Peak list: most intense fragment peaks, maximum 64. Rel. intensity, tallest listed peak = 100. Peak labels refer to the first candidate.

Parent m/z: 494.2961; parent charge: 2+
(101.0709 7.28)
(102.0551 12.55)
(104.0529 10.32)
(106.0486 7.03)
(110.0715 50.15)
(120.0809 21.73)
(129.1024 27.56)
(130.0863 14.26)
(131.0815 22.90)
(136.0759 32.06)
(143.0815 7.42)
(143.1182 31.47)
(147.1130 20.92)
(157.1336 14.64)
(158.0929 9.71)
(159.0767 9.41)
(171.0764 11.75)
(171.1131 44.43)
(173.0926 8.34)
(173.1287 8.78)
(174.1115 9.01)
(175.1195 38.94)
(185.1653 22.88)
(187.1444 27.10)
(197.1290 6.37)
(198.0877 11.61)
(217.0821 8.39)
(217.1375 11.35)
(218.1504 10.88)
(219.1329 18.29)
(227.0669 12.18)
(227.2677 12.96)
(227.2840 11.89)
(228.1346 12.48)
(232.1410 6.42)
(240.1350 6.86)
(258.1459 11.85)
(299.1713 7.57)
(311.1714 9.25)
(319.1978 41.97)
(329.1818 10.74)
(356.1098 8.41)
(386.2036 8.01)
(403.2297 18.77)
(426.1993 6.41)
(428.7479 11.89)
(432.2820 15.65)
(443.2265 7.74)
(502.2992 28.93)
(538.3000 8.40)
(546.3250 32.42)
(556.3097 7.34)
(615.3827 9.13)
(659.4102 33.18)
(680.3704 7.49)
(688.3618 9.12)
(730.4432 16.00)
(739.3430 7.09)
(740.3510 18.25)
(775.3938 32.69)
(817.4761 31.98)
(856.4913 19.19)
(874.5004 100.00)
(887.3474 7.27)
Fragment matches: {"y1 +K": 147.1130, "y2 +A": 218.1504, "y3 +T": 319.1978, "y4 +I": 432.2820, "y5 +N": 546.3250, "y6 +L": 659.4102, "y7 +A": 730.4432, "y8 +S": 817.4761, "y9 +G": 874.5004, "b2 +IG": 171.1131, "b3 +S": 258.1459, "b4 +A": 329.1818, "b6 +LN": 556.3097, "y1-18": 129.1024, "y1-17": 130.0863, "y9-18": 856.4913, "y9-18^2": 428.7479, "b3-18": 240.1350, "b4-18": 311.1714, "b6-18": 538.3000, "a2": 143.1182, "int(SA-28)": 131.0815, "int(SA)": 159.0767, "int(TA)": 173.0926, "int(LN)": 228.1346, "int(ALN)": 299.1713, "int(SALN)": 386.2036}
ID: IGSALNITAK, 99%
Elemental formula: C43H78N12O14; Calculated mass: 986.5760 Da; Cleavages seen: 9 of 9; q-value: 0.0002; Measured neutral mass: 986.578 Da; Stretches of unproven order: none

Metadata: Proteolytic enzyme: trypsin. Fragmented using HCD.